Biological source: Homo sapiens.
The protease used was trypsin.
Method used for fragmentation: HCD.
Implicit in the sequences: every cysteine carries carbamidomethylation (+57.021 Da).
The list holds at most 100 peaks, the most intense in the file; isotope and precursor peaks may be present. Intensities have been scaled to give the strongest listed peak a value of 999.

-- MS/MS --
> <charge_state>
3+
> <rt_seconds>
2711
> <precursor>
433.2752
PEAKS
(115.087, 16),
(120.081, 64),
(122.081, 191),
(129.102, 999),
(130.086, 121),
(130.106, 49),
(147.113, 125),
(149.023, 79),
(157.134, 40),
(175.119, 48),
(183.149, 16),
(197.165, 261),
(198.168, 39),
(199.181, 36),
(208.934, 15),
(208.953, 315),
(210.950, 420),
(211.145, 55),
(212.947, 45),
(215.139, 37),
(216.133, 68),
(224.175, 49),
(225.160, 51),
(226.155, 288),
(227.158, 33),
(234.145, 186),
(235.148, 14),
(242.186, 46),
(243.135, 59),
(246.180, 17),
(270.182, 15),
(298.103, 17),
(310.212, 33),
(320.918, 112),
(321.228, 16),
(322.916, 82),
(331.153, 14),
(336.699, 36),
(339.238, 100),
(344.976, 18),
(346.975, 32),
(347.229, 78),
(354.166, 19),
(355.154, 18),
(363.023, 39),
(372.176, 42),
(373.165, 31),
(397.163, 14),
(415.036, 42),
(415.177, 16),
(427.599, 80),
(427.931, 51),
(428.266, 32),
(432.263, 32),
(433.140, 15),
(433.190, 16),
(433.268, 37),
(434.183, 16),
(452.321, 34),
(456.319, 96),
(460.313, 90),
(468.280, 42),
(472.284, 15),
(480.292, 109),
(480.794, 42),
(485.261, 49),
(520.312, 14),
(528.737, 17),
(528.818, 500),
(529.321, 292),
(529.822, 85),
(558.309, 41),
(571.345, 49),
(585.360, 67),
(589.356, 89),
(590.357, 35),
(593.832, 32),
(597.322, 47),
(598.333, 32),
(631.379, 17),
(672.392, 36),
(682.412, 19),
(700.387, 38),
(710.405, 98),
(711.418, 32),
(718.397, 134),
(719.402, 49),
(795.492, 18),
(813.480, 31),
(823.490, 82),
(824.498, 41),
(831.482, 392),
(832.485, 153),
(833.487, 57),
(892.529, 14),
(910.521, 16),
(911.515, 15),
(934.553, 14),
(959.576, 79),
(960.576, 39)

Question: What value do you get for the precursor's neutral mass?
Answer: The expression (m/z − 1.00728) × 3 evaluates to 1296.804 Da.

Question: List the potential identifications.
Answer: KIPKLEELLSK [0.99]

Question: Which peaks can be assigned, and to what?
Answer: 129.102 (y1-H2O), 130.086 (y1-NH3), 130.106 (y1-H2O 13C), 147.113 (y1), 216.133 (y2-H2O), 224.175 (b2-H2O), 225.160 (b2-NH3), 234.145 (y2), 235.148 (y2 13C), 242.186 (b2), 321.228 (b3-H2O), 339.238 (b3), 347.229 (y3), 354.166 (LEE-H2O internal), 372.176 (LEE internal), 427.599 (parent-NH3^3), 427.931 (parent-NH3^3 13C), 428.266 (parent-NH3^3 13C2), 452.321 (IPKL internal), 460.313 (y4), 468.280 (PKLE internal), 480.292 (y8^2), 480.794 (y8^2 13C), 485.261 (LEEL internal), 528.818 (y9^2), 529.321 (y9^2 13C), 529.822 (y9^2 13C2), 571.345 (y5-H2O), 585.360 (y10^2), 589.356 (y5), 590.357 (y5 13C), 597.322 (PKLEE internal), 700.387 (y6-H2O), 710.405 (PKLEEL internal), 718.397 (y6), 719.402 (y6 13C), 831.482 (y7), 832.485 (y7 13C), 833.487 (y7 13C2), 934.553 (b8-NH3), 959.576 (y8), 960.576 (y8 13C)